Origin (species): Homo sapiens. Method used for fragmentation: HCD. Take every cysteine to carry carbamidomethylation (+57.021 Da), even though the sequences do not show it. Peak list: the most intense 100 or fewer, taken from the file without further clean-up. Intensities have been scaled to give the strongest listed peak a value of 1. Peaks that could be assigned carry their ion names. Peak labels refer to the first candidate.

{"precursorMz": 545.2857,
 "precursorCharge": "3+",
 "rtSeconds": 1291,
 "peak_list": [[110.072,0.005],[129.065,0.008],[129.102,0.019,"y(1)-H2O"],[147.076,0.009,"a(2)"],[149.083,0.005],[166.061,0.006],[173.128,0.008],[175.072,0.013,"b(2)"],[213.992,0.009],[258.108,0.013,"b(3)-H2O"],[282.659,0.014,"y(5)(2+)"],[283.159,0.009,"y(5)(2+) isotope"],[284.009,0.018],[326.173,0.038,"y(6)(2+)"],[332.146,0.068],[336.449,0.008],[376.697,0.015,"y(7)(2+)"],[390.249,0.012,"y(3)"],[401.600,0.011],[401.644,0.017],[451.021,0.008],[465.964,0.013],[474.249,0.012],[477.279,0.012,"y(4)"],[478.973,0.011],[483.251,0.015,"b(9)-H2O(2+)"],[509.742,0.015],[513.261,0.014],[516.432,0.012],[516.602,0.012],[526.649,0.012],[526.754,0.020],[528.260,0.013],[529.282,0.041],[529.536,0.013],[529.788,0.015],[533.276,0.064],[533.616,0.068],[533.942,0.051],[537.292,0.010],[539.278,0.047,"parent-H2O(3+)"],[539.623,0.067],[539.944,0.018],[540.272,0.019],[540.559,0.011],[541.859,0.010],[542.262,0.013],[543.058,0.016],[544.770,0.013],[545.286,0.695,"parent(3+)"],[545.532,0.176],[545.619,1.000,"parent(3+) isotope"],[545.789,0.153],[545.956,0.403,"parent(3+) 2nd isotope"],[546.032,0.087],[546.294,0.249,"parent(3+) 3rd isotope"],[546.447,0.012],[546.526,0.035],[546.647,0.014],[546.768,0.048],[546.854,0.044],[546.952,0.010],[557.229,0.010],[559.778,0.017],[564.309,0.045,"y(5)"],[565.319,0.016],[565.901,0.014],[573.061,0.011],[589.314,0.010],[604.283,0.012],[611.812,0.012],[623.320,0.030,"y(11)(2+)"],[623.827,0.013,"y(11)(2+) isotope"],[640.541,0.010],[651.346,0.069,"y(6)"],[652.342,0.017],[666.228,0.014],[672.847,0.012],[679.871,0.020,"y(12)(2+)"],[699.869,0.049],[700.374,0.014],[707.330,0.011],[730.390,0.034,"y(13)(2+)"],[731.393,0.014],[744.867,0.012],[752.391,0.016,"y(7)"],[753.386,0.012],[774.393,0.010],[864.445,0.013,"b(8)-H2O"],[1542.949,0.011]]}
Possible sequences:
* SSTIKYTTTSSSSRK | secure, 99%
PTMs: none | Molecular formula: C67H116N20O27 | Mass error: +2.1 ppm | Cleavages seen: 8 of 14 | Precursor neutral mass: 1632.835 Da | Residues the ladder does not order: K5-T8, S13-K15